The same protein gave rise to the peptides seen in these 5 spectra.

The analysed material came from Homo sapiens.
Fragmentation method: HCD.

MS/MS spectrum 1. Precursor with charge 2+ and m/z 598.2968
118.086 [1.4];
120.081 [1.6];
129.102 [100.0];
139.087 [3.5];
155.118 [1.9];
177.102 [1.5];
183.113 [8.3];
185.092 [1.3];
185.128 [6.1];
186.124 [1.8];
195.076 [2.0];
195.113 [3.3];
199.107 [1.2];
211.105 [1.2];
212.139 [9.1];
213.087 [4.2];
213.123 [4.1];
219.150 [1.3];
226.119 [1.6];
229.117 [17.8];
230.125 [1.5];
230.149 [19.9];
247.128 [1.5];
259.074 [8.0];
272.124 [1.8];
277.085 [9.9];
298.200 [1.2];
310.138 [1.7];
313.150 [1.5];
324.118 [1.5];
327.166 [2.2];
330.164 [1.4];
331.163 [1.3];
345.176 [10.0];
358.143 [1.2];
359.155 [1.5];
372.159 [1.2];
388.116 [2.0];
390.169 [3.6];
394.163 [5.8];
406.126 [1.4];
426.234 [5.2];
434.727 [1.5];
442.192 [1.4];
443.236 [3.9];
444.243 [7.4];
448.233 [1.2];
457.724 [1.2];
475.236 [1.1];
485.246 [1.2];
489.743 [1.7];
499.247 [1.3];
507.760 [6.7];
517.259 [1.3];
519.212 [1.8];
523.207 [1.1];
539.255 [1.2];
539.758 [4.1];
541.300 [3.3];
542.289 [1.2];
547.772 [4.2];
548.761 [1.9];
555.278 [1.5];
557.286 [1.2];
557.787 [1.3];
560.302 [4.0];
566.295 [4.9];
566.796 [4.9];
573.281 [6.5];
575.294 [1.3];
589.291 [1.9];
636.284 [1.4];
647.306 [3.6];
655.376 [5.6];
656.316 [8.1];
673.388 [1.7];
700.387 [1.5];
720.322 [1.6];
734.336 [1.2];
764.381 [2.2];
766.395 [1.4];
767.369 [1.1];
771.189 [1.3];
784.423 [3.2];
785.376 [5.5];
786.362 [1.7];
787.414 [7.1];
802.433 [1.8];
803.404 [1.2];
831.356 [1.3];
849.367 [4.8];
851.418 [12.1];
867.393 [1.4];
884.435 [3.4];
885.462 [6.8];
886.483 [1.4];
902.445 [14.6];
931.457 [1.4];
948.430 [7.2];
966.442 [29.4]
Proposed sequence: TKDSKLEM(+15.99)EV
Confidence: confident, 99%
Labelled peaks: 118.086 = y1 | 212.139 = b2-H2O | 213.123 = b2-NH3 | 229.117 = y2-H2O | 230.149 = b2 | 247.128 = y2 | 313.150 = internal-KDS-H2O | 327.166 = b3-H2O | 330.164 = y3-CH4SO | 331.163 = internal-KDS | 345.176 = b3 | 372.159 = internal-LEM(+15.99)-H2O | 388.116 = internal-EM(+15.99)E-H2O | 390.169 = internal-LEM(+15.99) | 394.163 = y3 | 406.126 = internal-EM(+15.99)E | 444.243 = internal-DSKL | 475.236 = b8^2+ | 519.212 = internal-LEM(+15.99)E | 523.207 = y4 | 539.255 = y9-NH3^2+ | 539.758 = b9^2+ | 542.289 = b5-H2O | 547.772 = y9^2+ | 560.302 = b5 | 566.295 = precursor-CH4SO^2+ | 566.796 = precursor-CH4SO^2+ M+1 | 589.291 = precursor-H2O^2+ | 636.284 = y5 | 655.376 = b6-H2O | 673.388 = b6 | 700.387 = y6-CH4SO | 764.381 = y6 | 784.423 = b7-H2O | 787.414 = y7-CH4SO | 802.433 = b7 | 851.418 = y7 | 885.462 = b8-CH4SO | 902.445 = y8-CH4SO | 931.457 = b8-H2O | 948.430 = y8-H2O | 966.442 = y8

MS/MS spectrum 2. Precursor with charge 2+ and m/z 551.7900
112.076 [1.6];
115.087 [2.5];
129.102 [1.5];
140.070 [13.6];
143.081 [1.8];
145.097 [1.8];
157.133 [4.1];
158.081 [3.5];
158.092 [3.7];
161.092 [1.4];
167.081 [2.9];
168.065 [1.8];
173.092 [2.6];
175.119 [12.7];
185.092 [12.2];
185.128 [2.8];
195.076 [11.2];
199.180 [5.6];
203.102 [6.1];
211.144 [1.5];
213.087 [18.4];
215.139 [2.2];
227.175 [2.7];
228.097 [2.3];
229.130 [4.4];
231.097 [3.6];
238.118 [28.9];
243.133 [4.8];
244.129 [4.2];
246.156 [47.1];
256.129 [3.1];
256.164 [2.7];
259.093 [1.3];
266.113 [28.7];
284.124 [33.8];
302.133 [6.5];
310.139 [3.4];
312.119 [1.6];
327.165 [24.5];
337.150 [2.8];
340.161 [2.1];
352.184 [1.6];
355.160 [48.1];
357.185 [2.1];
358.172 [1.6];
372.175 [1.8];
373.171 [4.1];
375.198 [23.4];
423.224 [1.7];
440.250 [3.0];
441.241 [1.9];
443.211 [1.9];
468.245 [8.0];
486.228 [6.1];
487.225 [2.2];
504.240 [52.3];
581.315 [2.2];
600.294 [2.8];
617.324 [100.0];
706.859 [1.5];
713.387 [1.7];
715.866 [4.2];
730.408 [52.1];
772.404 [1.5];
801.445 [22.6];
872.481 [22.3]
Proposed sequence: ETAALLEEAR
Confidence: confident, 99%
Labelled peaks: 115.087 = internal-AA-CO | 143.081 = internal-AA | 145.097 = internal-TA-CO | 157.133 = internal-AL-CO | 158.092 = y1-NH3 | 173.092 = internal-TA | 175.119 = y1 | 185.128 = internal-AL | 199.180 = internal-LL-CO | 203.102 = a2 | 213.087 = b2-H2O | 215.139 = internal-LE-CO | 227.175 = internal-LL | 229.130 = y2-NH3 | 231.097 = b2 | 243.133 = internal-LE | 244.129 = internal-TAA | 246.156 = y2 | 256.164 = internal-AAL | 259.093 = internal-EE | 284.124 = b3-H2O | 302.133 = b3 | 355.160 = b4-H2O | 357.185 = y3-H2O | 358.172 = y3-NH3 | 372.175 = internal-LEE | 373.171 = b4 | 375.198 = y3 | 443.211 = internal-LEEA | 468.245 = b5-H2O | 486.228 = y4-H2O | 504.240 = y4 | 600.294 = y5-NH3 | 617.324 = y5 | 713.387 = y6-NH3 | 730.408 = y6 | 801.445 = y7 | 872.481 = y8

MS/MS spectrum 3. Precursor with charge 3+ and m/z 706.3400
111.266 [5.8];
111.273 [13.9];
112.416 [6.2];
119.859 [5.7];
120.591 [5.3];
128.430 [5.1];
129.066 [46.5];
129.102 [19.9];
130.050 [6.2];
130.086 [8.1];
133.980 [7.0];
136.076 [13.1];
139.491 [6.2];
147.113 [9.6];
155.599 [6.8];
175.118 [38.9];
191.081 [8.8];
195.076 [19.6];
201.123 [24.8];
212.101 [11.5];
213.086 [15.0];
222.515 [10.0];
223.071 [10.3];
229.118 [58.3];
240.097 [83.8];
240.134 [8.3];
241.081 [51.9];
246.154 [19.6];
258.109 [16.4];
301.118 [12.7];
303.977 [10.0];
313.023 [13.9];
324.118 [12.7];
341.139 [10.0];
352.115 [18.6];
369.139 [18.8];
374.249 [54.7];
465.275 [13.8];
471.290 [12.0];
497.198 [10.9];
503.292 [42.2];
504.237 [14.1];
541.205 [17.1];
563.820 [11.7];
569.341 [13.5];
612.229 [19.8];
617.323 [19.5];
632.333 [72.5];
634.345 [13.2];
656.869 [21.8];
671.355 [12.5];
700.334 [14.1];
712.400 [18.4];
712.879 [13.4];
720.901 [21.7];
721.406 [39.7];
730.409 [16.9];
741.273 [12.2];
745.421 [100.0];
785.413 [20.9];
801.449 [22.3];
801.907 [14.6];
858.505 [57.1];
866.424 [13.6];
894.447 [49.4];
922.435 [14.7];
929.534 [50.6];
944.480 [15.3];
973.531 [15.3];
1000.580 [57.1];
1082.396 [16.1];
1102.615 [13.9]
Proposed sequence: QQEEDEQETAALLEEARK
Confidence: fairly confident, 95%
Labelled peaks: 129.102 = y1-H2O | 130.086 = y1-NH3 | 147.113 = y1 | 240.097 = b2-NH3 | 258.109 = internal-QE | 369.139 = b3-NH3 | 374.249 = y3 | 465.275 = y8^2+ | 497.198 = b4-H2O | 503.292 = y4 | 612.229 = b5-H2O | 632.333 = y5 | 671.355 = y12-NH3^2+ | 700.334 = precursor-H2O^3+ | 741.273 = b6-H2O | 745.421 = y6 | 801.907 = y14^2+ | 858.505 = y7 | 866.424 = y15^2+ | 922.435 = y16-NH3^2+ | 929.534 = y8 | 1000.580 = y9

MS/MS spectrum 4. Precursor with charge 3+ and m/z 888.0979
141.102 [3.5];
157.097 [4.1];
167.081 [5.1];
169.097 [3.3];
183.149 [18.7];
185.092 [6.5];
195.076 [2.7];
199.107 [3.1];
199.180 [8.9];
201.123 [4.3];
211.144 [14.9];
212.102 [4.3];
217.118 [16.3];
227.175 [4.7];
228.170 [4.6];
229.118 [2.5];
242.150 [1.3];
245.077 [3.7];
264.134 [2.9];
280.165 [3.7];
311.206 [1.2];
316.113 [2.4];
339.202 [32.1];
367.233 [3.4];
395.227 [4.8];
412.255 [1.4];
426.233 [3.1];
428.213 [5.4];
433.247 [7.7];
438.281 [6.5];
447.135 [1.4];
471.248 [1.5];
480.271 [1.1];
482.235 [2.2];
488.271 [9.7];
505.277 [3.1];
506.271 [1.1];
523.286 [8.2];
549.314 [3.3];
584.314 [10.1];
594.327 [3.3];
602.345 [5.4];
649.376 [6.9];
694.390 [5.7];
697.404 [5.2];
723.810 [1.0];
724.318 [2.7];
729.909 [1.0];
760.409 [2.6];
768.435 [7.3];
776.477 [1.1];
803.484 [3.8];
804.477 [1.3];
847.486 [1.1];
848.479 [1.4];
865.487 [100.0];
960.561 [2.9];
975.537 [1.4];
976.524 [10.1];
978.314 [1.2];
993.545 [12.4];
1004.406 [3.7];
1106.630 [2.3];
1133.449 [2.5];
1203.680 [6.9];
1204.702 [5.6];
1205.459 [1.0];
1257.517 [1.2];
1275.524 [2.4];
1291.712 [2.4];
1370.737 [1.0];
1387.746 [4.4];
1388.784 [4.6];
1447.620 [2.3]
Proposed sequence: LLEDSDSEDEAAPSPLQPALRPNPT
Confidence: confident, 99%
Labelled peaks: 141.102 = internal-AP-CO | 157.097 = internal-PS-CO | 167.081 = internal-PS-H2O | 169.097 = internal-AP | 183.149 = internal-PL-CO | 185.092 = internal-PS | 199.107 = y2-H2O | 199.180 = a2 | 211.144 = internal-PL | 212.102 = internal-PN | 217.118 = y2 | 227.175 = b2 | 242.150 = internal-LQ | 245.077 = internal-ED | 316.113 = internal-DEA | 339.202 = internal-PLQ | 395.227 = internal-PSPL | 426.233 = internal-SPLQ | 428.213 = y4 | 433.247 = y8^2+ | 438.281 = internal-PALR | 447.135 = internal-EDSD | 471.248 = b4 | 488.271 = y9-H2O^2+ | 523.286 = internal-PSPLQ | 584.314 = y5 | 602.345 = y11^2+ | 649.376 = internal-PALRPN | 694.390 = y13^2+ | 697.404 = y6 | 729.909 = y14^2+ | 768.435 = y7 | 847.486 = y8-H2O | 865.487 = y8 | 975.537 = y9-H2O | 976.524 = y9-NH3 | 993.545 = y9 | 1004.406 = b9 | 1106.630 = y10 | 1133.449 = b10 | 1203.680 = y11 | 1257.517 = b12-H2O | 1275.524 = b12 | 1370.737 = y13-NH3

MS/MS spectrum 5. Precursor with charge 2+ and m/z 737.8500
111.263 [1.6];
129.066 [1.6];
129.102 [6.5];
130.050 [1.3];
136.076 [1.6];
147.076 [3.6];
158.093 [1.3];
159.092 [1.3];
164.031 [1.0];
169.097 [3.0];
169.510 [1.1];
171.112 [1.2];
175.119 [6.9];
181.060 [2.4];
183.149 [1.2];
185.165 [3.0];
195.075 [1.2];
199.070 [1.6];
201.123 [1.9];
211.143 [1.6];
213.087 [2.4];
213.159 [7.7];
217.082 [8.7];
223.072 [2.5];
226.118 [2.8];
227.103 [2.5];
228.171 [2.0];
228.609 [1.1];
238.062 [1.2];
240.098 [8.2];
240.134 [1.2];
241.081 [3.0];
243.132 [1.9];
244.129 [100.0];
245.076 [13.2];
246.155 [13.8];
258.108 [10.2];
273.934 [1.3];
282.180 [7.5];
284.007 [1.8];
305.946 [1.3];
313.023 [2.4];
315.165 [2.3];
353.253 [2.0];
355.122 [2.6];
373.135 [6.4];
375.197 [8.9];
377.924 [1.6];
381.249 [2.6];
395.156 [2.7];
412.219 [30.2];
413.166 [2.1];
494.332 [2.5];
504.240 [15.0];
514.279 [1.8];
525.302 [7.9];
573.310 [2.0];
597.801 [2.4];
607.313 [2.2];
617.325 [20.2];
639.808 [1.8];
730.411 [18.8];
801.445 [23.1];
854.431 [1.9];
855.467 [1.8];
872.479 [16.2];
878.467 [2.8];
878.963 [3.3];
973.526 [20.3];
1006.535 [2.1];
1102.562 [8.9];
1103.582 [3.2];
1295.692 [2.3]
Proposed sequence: DEQETAALLEEAR
Confidence: confident, 99%
Labelled peaks: 158.093 = y1-NH3 | 175.119 = y1 | 217.082 = a2 | 226.118 = internal-TAA-H2O | 240.098 = internal-EQ-H2O | 243.132 = internal-LE | 244.129 = internal-TAA | 245.076 = b2 | 246.155 = y2 | 258.108 = internal-EQ | 355.122 = b3-H2O | 373.135 = b3 | 375.197 = y3 | 504.240 = y4 | 617.325 = y5 | 730.411 = y6 | 801.445 = y7 | 872.479 = y8 | 973.526 = y9 | 1102.562 = y10

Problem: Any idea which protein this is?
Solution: Splicing factor YJU2 (YJU2, Q9BW85).

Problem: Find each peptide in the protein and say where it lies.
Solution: TKDSKLEMEV (141-150), QQEEDEQETAALLEEARK (187-204), DEQETAALLEEAR (191-203), ETAALLEEAR (194-203), LLEDSDSEDEAAPSPLQPALRPNPT (207-231).

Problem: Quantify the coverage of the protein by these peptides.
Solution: 53 of 323 residues, which is 16%.